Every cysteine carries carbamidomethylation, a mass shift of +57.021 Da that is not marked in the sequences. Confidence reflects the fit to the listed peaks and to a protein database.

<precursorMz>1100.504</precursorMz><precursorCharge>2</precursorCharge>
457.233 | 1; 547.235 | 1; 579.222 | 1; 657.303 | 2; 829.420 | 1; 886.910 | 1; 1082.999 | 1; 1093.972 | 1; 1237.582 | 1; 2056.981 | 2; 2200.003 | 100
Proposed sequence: AIEDDLMKTEDEYETLER - 60%; alternatively other - 40%
Precursor neutral mass: 2198.993 Da
Labelled peaks: 657.303 -> b6, 2200.003 -> prec

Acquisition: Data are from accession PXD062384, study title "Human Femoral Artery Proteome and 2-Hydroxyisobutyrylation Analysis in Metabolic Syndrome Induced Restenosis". Species sampled: Homo sapiens. Proteins were proteolysed with trypsin. Data acquired on timsTOF Pro. Fragment peaks have been charge-reduced to 1+ wherever their charge could be determined.